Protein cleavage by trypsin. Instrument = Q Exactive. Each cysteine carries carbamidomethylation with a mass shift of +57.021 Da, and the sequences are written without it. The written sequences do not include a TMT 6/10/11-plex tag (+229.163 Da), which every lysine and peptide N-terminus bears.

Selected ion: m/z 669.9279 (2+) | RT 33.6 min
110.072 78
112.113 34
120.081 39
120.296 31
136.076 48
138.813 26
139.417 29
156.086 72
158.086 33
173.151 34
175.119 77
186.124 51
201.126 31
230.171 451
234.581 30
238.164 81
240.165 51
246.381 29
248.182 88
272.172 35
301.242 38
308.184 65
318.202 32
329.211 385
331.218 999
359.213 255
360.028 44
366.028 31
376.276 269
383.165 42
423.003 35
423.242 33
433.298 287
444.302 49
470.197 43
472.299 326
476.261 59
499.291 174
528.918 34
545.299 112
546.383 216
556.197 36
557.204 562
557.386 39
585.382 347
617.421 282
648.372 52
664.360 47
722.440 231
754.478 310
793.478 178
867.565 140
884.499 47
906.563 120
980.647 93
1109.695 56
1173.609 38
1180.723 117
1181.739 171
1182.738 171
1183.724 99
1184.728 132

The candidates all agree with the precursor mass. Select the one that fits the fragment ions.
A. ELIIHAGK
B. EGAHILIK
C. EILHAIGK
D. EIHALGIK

Option C. Matches among the b and y ions: 9 for A, 3 for B, 13 for C and 7 for D.

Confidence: secure, 99%
Assigned peaks:
331.22  a1
230.17  tag ion
585.38  b3
472.30  b2
754.48  y5
433.30  y2
617.42  y4
376.28  y1
359.21  b1
722.44  b4
546.38  y3
793.48  b5
867.57  y6
906.56  b6
980.65  y7
110.07  imm H
444.30  a2
557.39  a3